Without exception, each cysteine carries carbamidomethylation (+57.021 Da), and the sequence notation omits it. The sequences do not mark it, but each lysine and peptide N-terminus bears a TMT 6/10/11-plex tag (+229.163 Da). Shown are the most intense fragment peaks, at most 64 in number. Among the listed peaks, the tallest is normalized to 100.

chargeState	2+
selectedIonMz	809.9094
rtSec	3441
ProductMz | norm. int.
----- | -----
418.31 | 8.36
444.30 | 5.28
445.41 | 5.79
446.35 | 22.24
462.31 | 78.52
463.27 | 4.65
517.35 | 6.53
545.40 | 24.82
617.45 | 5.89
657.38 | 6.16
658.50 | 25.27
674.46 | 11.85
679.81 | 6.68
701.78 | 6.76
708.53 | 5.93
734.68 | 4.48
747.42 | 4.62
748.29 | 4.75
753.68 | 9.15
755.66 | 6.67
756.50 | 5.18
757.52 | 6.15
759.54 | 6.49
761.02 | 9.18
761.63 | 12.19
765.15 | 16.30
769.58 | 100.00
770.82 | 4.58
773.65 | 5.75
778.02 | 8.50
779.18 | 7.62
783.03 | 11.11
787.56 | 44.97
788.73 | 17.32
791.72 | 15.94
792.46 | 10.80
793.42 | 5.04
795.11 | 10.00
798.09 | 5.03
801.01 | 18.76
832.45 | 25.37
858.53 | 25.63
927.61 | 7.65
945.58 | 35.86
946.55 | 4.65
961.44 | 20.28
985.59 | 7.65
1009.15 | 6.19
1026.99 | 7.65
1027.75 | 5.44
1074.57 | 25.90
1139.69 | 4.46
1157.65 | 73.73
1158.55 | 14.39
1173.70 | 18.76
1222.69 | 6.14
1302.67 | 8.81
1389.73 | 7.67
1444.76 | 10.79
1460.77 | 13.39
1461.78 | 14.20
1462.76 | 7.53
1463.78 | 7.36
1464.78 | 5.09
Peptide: SEVIEASPDGTER (near certain)
Mods: only the fixed ones
Chemical formula: C64[13C]4H112N17[15N]O27
Theoretical neutral mass: 1617.8049 Da
Explained intensity: 70%
Backbone bonds with an ion: 9 of 12
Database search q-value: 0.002
Organism: Mus musculus
Peptide ends: one end was not made by the enzyme
Stretches of unproven order: P8-D9, G10-E12
Assigned peaks: 418.31 is a(2), 444.30 is y(4)-H2O, 446.35 is b(2), 462.31 is y(4), 463.27 is y(4) iso1, 517.35 is a(3), 545.40 is b(3), 657.38 is y(6)-NH3, 658.50 is b(4), 674.46 is y(6), 759.54 is a(5), 769.58 is b(5)-H2O, 787.56 is b(5), 788.73 is b(5) iso1, 801.01 is parent-H2O++, 832.45 is y(8), 858.53 is b(6), 927.61 is b(7)-H2O, 945.58 is b(7), 946.55 is b(7) iso1, 961.44 is y(9), 1074.57 is y(10), 1139.69 is b(9)-H2O, 1157.65 is b(9), 1158.55 is b(9) iso1, 1173.70 is y(11), 1302.67 is y(12), 1444.76 is b(12)

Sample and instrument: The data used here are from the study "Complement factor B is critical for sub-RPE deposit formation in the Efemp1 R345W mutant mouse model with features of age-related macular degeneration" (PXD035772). Sample species: Mus musculus. Whole eyes minus lens; reduction, alkylation, ethanol-chloroform precipitation, trypsin digestion, TMT11 labelling, pooled, high-pH reversed-phase fractionation into 12 fractions, SPS-MS3 on Orbitrap Fusion Lumos. Peptides were generated by digestion with trypsin. Note that the data were acquired on Orbitrap Fusion Lumos with CID fragmentation. Fragment masses are of low resolution, good to about 0.5 m/z.